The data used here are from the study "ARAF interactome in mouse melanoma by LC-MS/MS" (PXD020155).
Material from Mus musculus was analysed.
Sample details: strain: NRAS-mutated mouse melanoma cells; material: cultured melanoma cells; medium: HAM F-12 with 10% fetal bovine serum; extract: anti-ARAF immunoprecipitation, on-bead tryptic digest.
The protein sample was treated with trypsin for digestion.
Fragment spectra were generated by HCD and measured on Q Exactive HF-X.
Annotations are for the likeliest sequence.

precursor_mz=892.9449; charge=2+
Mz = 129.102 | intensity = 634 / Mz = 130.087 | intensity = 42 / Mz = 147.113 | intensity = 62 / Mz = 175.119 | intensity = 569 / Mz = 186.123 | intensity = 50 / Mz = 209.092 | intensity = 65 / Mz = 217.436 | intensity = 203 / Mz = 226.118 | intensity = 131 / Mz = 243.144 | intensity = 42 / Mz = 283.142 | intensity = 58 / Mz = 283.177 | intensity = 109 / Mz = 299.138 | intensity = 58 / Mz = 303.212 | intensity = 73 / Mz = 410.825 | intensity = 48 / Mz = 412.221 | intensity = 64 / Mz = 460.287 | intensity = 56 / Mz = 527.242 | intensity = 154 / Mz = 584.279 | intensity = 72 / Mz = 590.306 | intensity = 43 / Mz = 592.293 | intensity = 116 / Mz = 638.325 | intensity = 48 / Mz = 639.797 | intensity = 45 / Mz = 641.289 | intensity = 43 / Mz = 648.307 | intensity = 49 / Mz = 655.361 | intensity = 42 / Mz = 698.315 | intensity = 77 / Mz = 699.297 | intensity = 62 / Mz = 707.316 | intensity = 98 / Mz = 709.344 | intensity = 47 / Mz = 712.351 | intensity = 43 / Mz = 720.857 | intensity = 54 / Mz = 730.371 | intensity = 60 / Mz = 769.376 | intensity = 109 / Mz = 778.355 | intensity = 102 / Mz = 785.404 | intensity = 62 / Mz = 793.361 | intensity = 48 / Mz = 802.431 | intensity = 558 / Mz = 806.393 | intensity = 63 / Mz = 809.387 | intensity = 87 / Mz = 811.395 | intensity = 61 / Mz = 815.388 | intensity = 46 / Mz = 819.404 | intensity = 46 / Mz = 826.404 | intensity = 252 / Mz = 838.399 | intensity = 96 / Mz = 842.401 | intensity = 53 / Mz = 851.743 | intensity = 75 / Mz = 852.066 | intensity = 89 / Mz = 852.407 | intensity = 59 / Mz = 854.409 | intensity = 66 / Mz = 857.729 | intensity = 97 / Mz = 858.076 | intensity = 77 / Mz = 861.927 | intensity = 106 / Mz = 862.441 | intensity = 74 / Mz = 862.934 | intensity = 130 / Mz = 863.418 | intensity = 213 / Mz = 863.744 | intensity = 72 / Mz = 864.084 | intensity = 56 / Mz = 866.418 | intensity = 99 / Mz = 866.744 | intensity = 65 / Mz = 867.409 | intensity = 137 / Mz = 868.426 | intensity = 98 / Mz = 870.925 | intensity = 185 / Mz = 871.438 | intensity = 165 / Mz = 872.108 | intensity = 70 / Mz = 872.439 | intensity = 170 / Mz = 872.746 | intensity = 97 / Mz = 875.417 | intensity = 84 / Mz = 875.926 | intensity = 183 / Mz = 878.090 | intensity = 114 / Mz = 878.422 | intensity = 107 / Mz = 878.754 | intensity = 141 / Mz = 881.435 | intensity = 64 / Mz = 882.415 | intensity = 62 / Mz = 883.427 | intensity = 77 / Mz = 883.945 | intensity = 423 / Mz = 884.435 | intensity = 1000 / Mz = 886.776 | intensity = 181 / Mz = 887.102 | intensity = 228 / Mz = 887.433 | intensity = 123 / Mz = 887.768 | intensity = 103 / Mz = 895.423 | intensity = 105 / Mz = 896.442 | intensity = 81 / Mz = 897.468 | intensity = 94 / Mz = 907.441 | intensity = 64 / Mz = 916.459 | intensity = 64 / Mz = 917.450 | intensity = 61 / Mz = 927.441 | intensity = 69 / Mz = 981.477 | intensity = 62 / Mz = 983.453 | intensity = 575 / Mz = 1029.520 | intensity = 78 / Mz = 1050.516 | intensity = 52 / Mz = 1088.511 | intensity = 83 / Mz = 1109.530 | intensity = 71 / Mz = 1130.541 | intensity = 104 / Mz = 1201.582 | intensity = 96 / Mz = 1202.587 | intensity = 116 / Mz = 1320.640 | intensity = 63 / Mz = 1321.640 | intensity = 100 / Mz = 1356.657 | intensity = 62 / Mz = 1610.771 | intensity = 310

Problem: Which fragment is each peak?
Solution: 175.119 (y1) | 303.212 (y2) | 655.361 (y5) | 802.431 (y6) | 917.450 (y7) | 1088.511 (y9) | 1201.582 (y10) | 811.395 (y13(2+)) | 584.279 (b4) | 868.426 (b7) | 983.453 (b8) | 1130.541 (b9) | 1610.771 (b13) | 638.325 (y5-NH3) | 785.404 (y6-NH3) | 592.293 (y10-H2O(2+)) | 299.138 (a2) | 883.945 (parent-H2O(2+)) | 884.435 (parent-NH3(2+)) | 1202.587 (y10 iso1)

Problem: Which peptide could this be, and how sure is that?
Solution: YYTRLGNDFHTNKR [almost certain, 99%]

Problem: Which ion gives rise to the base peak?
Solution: That's parent-NH3(2+) at m/z 884.435, in other words the whole peptide after loss of ammonia.

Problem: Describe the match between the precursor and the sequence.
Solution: Compared with the calculated m/z (892.9450), the error amounts to -0.1 ppm.

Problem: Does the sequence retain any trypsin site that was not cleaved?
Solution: The count is 2, after R4 and K13.

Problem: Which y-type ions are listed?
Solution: y1, y2, y5, y6, y7, y9, y10 and y13.